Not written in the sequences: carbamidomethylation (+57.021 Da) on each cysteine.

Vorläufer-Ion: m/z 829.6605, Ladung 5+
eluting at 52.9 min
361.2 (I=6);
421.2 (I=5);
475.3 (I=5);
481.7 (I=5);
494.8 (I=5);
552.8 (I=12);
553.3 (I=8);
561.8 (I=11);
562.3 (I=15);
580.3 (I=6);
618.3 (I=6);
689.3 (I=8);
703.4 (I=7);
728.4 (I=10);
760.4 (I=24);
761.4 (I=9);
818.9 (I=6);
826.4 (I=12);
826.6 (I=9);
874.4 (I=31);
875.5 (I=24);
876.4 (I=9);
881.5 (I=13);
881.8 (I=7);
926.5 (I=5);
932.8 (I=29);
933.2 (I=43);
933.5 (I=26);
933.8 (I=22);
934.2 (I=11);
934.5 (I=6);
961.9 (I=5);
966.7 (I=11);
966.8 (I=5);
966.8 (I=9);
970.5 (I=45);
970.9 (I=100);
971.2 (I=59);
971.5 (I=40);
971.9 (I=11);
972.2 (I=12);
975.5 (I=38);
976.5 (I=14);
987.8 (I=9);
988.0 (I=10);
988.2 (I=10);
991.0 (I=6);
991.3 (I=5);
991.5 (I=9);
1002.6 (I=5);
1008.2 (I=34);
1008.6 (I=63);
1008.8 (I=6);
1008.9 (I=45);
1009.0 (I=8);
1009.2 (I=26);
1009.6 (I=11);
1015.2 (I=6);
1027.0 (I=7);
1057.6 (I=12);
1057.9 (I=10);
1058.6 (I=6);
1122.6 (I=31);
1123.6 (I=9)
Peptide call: LATGTEKNELLYQRLVREGLLAGNVGLIFTNGDLNTIK, probability 90%
Chemical formula: C184H307N51O57 | Precursor mass error: -0.7 ppm | Bond coverage: 10 of 37 | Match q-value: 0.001
Annotation: b27^3+ = 970.9; b28^3+ = 1008.6; b26^3+ = 933.2; y9 = 975.5; y10 = 1122.6; y8 = 874.4; y7 = 760.4; y9 isotope = 976.5; b10 = 1057.6; parent-H2O^5+ = 826.4; y10^2+ = 561.8; y7 isotope = 761.4; y10 isotope = 1123.6; y6 = 703.4; y11^2+ = 618.3; y3 = 361.2; y4 = 475.3; b9-H2O = 926.5

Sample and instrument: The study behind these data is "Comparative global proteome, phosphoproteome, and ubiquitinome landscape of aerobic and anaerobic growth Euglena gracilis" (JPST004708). The sample was prepared from Euglena gracilis. Sample details: strain: NIES-48; material: cells; treatment: anaerobic (sealed, dark, no shaking, 2 days); medium: nitrogen-free modified Cramer-Myers medium pH 3.5; extract: K-epsilon-GG ubiquitin remnant peptide enrichment; method: timsTOF HT, 60 min gradient, DDA. The digestion used trypsin. Fragments were measured at unit resolution, so match them within 0.5 m/z.